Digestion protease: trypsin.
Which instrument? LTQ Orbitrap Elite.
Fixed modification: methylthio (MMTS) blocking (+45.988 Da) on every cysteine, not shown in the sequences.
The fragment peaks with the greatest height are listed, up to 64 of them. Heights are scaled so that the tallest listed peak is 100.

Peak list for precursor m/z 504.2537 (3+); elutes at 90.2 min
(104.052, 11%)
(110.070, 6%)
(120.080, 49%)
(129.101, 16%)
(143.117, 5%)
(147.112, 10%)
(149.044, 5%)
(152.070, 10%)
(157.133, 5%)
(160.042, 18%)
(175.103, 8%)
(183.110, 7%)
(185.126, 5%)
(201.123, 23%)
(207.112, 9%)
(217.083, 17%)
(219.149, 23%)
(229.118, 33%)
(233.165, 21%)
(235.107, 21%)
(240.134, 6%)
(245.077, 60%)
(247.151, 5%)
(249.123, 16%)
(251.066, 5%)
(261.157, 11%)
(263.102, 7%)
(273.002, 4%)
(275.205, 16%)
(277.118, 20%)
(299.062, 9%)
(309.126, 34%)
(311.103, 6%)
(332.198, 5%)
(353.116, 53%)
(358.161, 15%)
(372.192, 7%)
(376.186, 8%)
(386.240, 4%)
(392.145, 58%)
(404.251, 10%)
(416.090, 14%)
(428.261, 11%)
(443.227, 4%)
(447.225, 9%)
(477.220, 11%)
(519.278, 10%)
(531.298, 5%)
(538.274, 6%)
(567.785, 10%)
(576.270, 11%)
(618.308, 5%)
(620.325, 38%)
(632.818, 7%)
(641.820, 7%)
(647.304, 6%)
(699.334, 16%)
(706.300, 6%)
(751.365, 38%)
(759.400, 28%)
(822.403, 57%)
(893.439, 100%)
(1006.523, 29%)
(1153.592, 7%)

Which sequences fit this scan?
IDEFIAAMTDEKK
Assignment confidence: 0.99

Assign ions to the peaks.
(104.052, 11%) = Imm-M
(110.070, 6%) = n/a
(120.080, 49%) = Imm-F
(129.101, 16%) = y1-H2O
(143.117, 5%) = n/a
(147.112, 10%) = y1
(149.044, 5%) = n/a
(152.070, 10%) = n/a
(157.133, 5%) = n/a
(160.042, 18%) = n/a
(175.103, 8%) = n/a
(183.110, 7%) = n/a
(185.126, 5%) = n/a
(201.123, 23%) = a2
(207.112, 9%) = n/a
(217.083, 17%) = internal TD
(219.149, 23%) = n/a
(229.118, 33%) = b2
(233.165, 21%) = n/a
(235.107, 21%) = n/a
(240.134, 6%) = n/a
(245.077, 60%) = internal DE
(247.151, 5%) = n/a
(249.123, 16%) = internal EF-CO
(251.066, 5%) = n/a
(261.157, 11%) = n/a
(263.102, 7%) = n/a
(273.002, 4%) = n/a
(275.205, 16%) = y2
(277.118, 20%) = internal EF
(299.062, 9%) = n/a
(309.126, 34%) = n/a
(311.103, 6%) = n/a
(332.198, 5%) = internal FIA
(353.116, 53%) = n/a
(358.161, 15%) = b3
(372.192, 7%) = n/a
(376.186, 8%) = y6++
(386.240, 4%) = y3-H2O
(392.145, 58%) = internal DEF
(404.251, 10%) = y3
(416.090, 14%) = n/a
(428.261, 11%) = n/a
(443.227, 4%) = n/a
(447.225, 9%) = y8++
(477.220, 11%) = n/a
(519.278, 10%) = y4
(531.298, 5%) = n/a
(538.274, 6%) = n/a
(567.785, 10%) = n/a
(576.270, 11%) = n/a
(618.308, 5%) = b5
(620.325, 38%) = y5
(632.818, 7%) = y11-H2O++
(641.820, 7%) = y11++
(647.304, 6%) = n/a
(699.334, 16%) = y12++
(706.300, 6%) = n/a
(751.365, 38%) = y6
(759.400, 28%) = n/a
(822.403, 57%) = y7
(893.439, 100%) = y8
(1006.523, 29%) = y9
(1153.592, 7%) = y10